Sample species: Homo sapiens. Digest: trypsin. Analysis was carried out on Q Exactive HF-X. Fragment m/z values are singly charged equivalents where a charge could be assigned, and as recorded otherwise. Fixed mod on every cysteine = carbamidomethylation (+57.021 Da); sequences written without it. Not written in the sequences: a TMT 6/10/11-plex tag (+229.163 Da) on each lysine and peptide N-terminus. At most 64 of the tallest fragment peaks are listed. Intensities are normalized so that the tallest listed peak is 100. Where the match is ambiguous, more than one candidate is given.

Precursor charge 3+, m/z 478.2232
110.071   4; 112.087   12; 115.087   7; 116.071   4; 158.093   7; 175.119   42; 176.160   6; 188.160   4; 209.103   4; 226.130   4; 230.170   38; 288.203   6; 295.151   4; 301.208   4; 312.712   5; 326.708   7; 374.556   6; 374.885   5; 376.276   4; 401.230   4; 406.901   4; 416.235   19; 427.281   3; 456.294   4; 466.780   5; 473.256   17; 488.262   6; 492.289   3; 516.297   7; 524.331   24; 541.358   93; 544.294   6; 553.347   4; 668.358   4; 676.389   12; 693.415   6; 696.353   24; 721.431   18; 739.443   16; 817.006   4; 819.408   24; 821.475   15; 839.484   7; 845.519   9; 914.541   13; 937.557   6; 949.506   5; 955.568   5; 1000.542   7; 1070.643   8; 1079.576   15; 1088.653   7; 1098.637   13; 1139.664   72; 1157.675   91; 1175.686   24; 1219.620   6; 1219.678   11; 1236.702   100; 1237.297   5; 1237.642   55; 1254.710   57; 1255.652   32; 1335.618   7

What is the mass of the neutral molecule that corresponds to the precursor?
Computed: 1431.648 Da. Method: (m/z − 1.00728) × 3.

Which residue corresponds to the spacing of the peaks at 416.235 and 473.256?
The separation is 57.021, consistent with glycine (G) at residue mass 57.021.

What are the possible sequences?
ADGAS(+79.97)T(+79.97)PRLR 99%

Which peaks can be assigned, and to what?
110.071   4 ?; 112.087   12 Imm-R-NH3; 115.087   7 ?; 116.071   4 ?; 158.093   7 y1-NH3; 175.119   42 y1; 176.160   6 ?; 188.160   4 ?; 209.103   4 ?; 226.130   4 ?; 230.170   38 cleaved tag; 288.203   6 y2; 295.151   4 ?; 301.208   4 b1; 312.712   5 ?; 326.708   7 ?; 374.556   6 ?; 374.885   5 ?; 376.276   4 ?; 401.230   4 ?; 406.901   4 ?; 416.235   19 b2; 427.281   3 y3-NH3; 456.294   4 ?; 466.780   5 ?; 473.256   17 b3; 488.262   6 ?; 492.289   3 ?; 516.297   7 a4; 524.331   24 y4-NH3; 541.358   93 y4; 544.294   6 b4; 553.347   4 ?; 668.358   4 ?; 676.389   12 ?; 693.415   6 ?; 696.353   24 ?; 721.431   18 ?; 739.443   16 ?; 817.006   4 ?; 819.408   24 ?; 821.475   15 ?; 839.484   7 ?; 845.519   9 ?; 914.541   13 ?; 937.557   6 ?; 949.506   5 ?; 955.568   5 ?; 1000.542   7 ?; 1070.643   8 ?; 1079.576   15 ?; 1088.653   7 ?; 1098.637   13 ?; 1139.664   72 ?; 1157.675   91 ?; 1175.686   24 ?; 1219.620   6 ?; 1219.678   11 ?; 1236.702   100 ?; 1237.297   5 ?; 1237.642   55 ?; 1254.710   57 ?; 1255.652   32 ?; 1335.618   7 ?

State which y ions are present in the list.
y1, y2 and y4.

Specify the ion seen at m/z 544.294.
Ion b4 is the peak at m/z 544.294: the first 4 residues (ADGA), charge 1+.